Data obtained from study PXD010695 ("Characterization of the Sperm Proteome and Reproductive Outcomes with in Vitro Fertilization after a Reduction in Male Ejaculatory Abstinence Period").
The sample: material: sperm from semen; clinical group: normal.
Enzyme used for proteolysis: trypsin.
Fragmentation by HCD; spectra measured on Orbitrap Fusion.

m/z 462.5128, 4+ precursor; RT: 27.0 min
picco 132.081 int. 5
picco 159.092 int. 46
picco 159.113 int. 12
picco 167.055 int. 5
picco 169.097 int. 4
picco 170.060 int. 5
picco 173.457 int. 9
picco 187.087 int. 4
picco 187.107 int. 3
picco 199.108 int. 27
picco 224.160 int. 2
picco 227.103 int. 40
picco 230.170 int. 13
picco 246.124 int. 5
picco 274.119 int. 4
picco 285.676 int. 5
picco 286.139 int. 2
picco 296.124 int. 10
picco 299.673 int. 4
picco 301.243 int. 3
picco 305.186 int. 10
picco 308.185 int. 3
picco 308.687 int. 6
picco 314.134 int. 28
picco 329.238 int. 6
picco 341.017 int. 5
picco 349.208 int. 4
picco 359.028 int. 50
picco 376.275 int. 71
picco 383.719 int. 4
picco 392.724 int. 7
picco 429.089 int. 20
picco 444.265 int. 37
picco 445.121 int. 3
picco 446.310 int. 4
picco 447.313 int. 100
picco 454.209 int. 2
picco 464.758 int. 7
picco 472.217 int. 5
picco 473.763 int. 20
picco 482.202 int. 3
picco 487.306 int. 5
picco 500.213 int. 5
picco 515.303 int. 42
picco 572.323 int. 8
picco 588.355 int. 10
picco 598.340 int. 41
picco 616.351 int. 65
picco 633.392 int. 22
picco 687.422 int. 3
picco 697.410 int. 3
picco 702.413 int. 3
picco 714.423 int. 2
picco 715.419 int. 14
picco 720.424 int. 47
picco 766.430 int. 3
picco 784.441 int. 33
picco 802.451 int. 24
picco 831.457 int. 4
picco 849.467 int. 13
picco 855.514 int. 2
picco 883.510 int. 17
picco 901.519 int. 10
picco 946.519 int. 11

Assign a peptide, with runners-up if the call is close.
[TMT6plex]-VDATVSVPESWAK[TMT6plex] 0.99

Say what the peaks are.
imm W = 159.09, int. VS-CO = 159.11, int. VS-H2O = 169.10, int. VS = 187.11, int. PE-CO = 199.11, y2^2 = 224.16, int. PE = 227.10, whole tag = 230.17, int. SW-CO = 246.12, int. SW = 274.12, int. PES-H2O = 296.12, a1 = 301.24, y3-NH3^2 = 308.69, int. PES = 314.13, b1 = 329.24, y1 = 376.28, b2 = 444.27, y2 = 447.31, y6-H2O^2 = 464.76, y6^2 = 473.76, a3 = 487.31, int. PESW = 500.21, b3 = 515.30, a4 = 588.36, b4-H2O = 598.34, b4 = 616.35, y3 = 633.39, a5 = 687.42, b5-H2O = 697.41, y4-H2O = 702.41, b5 = 715.42, y4 = 720.42, b6-H2O = 784.44, b6 = 802.45, y5-H2O = 831.46, y5 = 849.47, b7-H2O = 883.51, b7 = 901.52, y6 = 946.52

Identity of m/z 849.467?
For m/z 849.467, the assignment is y5: the last 5 residues (ESWAK), charge 1+.

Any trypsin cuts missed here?
It has none.

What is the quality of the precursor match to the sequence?
The calculated m/z equals 462.5133; accordingly, the error equals -1.1 ppm.